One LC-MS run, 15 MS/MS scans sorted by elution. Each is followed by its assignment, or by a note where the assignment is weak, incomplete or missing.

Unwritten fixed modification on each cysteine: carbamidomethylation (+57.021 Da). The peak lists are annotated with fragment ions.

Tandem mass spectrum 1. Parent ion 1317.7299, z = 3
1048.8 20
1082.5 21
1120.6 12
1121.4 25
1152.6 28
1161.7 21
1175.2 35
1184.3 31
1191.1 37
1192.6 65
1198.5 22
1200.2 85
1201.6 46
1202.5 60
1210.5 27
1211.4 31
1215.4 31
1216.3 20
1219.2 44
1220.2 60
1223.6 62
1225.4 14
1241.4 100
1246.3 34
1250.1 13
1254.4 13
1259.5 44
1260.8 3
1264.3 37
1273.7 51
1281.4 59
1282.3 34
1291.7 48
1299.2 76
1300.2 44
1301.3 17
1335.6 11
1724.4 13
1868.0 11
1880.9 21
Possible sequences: none found

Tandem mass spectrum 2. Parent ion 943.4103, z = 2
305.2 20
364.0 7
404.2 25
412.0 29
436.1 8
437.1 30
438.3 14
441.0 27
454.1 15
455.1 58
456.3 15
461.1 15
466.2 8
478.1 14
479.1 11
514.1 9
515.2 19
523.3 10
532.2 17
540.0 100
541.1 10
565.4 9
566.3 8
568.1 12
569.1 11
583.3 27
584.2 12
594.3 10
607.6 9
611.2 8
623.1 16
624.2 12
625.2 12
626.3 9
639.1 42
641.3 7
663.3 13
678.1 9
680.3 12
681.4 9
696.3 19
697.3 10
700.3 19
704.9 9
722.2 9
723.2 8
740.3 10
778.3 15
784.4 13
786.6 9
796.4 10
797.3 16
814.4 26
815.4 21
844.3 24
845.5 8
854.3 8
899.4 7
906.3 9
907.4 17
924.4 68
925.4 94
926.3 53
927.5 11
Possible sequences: no confident match

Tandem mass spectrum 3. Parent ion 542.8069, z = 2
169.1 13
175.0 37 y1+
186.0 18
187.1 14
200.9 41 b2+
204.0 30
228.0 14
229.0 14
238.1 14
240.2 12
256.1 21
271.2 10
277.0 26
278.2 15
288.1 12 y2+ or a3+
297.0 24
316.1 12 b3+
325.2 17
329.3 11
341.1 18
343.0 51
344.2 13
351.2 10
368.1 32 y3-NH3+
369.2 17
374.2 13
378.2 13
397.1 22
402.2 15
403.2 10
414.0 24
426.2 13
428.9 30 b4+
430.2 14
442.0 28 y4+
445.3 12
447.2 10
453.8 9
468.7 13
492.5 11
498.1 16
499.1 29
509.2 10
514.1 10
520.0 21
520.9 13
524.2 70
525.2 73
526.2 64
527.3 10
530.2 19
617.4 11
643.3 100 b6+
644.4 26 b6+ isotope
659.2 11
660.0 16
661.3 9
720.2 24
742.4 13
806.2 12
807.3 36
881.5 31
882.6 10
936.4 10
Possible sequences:
- ISDLVDGPLR - 40%
- another sequence or form - 60%

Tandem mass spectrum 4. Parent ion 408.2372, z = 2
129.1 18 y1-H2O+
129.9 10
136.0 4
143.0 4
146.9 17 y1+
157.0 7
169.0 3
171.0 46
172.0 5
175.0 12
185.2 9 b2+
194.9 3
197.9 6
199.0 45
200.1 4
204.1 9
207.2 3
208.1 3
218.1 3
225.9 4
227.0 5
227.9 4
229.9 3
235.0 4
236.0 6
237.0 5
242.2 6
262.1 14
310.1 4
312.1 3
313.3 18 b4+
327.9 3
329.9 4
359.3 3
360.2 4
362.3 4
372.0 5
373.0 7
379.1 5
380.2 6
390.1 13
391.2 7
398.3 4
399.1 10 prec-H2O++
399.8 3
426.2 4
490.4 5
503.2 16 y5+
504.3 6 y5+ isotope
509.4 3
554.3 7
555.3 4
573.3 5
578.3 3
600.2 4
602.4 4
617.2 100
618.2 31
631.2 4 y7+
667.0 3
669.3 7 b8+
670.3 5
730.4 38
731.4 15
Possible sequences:
- AIGAADGIK - 45%
- another sequence or form - 55%

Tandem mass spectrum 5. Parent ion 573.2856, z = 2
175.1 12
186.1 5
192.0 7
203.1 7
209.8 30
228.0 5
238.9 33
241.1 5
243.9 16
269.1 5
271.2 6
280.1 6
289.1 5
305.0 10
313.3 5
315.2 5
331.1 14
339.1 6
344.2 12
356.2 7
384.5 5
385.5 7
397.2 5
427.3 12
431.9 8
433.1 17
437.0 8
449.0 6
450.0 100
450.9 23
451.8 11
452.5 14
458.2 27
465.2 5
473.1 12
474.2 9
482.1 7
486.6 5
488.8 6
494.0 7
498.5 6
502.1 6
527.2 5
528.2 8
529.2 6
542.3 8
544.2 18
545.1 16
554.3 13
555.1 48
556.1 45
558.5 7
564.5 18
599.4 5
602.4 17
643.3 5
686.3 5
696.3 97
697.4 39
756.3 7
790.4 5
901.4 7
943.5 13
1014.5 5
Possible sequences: no confident match

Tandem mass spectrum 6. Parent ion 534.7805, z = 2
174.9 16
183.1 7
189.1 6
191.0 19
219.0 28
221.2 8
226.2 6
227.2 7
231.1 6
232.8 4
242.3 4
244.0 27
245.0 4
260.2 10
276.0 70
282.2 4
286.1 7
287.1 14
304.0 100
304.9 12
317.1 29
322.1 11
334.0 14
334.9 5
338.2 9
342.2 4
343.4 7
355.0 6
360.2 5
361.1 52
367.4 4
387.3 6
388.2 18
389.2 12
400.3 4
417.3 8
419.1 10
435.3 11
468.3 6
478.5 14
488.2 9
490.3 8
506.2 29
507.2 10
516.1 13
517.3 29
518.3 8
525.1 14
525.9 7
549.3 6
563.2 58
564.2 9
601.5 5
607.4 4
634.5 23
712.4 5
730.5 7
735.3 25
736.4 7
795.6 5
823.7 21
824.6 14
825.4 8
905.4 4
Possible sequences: unidentified

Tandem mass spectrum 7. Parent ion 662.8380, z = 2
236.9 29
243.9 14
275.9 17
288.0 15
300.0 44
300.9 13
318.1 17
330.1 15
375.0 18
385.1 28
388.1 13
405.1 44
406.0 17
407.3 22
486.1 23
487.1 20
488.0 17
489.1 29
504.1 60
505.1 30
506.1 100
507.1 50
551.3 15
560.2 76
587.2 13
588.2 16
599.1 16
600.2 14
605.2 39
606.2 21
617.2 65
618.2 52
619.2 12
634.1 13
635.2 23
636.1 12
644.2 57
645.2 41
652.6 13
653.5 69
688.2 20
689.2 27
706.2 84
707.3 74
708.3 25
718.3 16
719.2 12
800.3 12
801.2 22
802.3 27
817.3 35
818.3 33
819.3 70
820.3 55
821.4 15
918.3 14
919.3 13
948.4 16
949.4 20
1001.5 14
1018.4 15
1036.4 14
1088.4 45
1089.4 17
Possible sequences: no reliable match

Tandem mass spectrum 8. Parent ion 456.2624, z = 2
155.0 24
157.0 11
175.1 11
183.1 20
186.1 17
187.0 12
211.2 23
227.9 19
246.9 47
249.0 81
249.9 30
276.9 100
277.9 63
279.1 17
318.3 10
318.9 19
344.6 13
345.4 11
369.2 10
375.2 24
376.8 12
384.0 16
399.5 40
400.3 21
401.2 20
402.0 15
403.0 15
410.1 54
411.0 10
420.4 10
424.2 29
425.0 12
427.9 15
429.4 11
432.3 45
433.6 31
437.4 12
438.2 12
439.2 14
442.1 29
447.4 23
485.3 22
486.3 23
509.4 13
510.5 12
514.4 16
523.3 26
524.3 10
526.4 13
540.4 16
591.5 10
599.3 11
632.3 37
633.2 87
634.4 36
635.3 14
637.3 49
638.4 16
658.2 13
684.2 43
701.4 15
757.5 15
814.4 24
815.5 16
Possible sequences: no peptide assigned

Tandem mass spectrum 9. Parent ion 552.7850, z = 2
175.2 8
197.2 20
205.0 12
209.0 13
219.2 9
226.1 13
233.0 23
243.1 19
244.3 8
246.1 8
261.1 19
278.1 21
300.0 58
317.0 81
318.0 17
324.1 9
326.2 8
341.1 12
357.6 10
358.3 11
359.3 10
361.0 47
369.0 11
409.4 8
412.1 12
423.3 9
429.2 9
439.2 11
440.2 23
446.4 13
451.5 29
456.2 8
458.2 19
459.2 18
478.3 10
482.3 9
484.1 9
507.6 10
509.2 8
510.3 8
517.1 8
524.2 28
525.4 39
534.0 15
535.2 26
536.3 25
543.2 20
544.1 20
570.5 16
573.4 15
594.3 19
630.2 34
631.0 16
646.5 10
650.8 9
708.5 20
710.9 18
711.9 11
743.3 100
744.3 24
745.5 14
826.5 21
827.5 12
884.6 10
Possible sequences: no confident match

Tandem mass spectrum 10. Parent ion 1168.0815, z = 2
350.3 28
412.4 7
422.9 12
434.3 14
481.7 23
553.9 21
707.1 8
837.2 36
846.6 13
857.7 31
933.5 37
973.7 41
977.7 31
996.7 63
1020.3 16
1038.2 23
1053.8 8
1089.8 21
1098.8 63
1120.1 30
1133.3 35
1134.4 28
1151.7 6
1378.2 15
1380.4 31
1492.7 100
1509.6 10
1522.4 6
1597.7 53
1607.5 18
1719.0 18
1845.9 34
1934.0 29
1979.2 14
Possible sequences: no reliable match

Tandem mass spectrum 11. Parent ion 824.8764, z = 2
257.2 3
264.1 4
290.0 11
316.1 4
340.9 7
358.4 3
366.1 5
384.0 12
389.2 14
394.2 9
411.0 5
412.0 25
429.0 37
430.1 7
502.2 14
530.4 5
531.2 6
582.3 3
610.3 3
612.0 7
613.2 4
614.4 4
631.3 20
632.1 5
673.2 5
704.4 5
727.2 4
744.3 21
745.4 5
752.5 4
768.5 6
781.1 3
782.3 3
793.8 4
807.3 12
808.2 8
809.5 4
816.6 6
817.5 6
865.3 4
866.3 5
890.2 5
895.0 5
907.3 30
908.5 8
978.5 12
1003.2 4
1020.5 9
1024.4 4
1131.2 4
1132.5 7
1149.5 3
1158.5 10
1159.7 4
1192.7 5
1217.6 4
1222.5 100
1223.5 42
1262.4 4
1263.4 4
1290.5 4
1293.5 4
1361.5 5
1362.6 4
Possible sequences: none found

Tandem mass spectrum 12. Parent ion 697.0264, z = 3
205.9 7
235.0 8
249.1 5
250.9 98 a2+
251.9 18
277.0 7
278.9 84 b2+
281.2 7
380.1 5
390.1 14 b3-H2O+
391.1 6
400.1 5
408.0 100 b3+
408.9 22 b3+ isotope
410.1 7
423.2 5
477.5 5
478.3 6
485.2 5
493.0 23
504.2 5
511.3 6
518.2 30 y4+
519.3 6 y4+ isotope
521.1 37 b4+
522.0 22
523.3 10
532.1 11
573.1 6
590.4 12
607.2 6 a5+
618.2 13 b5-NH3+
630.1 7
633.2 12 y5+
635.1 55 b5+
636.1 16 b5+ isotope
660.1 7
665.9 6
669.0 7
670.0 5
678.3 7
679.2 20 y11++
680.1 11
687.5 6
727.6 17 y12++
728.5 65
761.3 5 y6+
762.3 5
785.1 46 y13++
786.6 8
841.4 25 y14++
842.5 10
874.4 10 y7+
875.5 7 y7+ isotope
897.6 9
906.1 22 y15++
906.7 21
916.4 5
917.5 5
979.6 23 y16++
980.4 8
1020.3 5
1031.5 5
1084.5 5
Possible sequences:
- MFEINPVNNRIQDLTER - 99%
Precursor error: +7.2 ppm

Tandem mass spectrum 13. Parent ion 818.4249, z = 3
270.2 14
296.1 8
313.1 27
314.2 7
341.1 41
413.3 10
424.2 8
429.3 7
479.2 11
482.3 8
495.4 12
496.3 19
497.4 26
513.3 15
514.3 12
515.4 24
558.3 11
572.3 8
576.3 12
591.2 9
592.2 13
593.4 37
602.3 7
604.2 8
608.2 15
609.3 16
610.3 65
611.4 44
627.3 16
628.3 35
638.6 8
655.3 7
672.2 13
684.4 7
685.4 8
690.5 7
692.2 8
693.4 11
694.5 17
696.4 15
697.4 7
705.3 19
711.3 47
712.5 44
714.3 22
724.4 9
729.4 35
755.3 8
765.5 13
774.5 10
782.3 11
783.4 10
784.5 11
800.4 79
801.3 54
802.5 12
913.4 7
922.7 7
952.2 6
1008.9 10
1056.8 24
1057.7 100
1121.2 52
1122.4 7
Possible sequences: no reliable match

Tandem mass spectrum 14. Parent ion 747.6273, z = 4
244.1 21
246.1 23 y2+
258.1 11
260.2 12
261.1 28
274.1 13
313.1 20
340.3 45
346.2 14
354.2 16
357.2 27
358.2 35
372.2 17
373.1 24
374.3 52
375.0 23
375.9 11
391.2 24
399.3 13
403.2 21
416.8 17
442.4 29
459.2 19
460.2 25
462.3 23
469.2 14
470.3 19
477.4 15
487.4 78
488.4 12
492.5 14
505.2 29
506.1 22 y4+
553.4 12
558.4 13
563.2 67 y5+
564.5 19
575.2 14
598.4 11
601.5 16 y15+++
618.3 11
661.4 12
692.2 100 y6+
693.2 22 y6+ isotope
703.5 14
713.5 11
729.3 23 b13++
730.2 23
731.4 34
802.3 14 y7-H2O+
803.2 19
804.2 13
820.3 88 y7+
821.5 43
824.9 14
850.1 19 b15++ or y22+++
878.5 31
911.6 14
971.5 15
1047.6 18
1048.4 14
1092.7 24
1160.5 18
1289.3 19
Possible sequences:
- RAVIESENSAERDQLLENLQEGMEVK - 90%
Precursor error: +4.5 ppm

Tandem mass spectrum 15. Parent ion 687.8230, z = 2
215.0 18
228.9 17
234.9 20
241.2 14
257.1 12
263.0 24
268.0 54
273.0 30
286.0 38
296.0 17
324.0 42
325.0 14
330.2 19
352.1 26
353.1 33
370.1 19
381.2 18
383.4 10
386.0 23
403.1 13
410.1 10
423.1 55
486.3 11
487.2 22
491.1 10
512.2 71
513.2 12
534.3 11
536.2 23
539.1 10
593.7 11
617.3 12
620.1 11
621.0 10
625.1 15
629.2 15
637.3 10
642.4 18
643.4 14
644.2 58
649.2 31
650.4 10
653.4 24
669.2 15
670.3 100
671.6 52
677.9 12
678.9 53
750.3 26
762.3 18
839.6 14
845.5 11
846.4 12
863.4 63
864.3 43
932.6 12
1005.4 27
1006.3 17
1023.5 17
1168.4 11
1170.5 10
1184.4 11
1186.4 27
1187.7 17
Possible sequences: unidentified

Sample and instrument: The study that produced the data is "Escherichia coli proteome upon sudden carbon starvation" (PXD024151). Taxon: Escherichia coli. The study compares the proteome of Escherichia coli in exponential growth in LB with cells that were suddenly shifted to carbon-free M9 salts for 4 hours. Each condition has two biological replicates, analysed label-free. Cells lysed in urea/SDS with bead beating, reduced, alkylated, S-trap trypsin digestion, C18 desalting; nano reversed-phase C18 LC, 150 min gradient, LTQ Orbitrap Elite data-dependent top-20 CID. The sample: material: cells. The digest was prepared with trypsin. Mass spectrometer: LTQ Orbitrap Elite. Fragmentation method: CID. Fragments were measured at unit resolution, so match them within 0.5 m/z.